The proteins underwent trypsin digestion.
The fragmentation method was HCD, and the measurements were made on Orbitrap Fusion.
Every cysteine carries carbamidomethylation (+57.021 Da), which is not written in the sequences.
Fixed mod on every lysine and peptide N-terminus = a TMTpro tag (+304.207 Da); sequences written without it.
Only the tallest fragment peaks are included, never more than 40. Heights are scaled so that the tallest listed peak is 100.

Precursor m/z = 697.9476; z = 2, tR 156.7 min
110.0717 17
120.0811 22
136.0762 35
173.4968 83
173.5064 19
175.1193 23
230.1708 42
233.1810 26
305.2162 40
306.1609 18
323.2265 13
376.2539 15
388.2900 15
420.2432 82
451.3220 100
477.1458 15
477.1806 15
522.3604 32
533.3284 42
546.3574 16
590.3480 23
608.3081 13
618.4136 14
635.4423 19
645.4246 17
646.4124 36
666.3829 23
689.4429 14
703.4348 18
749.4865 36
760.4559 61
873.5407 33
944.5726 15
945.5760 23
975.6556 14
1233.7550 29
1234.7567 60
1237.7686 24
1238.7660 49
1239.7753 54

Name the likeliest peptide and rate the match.
1. DLINLAK | 0.99

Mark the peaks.
305.2162 cleaved tag
420.2432 b1
451.3220 y1
522.3604 y2
533.3284 b2
618.4136 a3
635.4423 y3
646.4124 b3
689.4429 prec-NH3 2+
749.4865 y4
760.4559 b4
873.5407 b5
944.5726 b6
975.6556 y6

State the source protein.
rRNA 2'-O-methyltransferase fibrillarin (Fbl, P35550), residues 205 to 211.

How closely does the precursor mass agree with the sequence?
With a calculated m/z of 697.9468, the error comes to +1.2 ppm.

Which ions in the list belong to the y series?
y1, y2, y3, y4 and y6.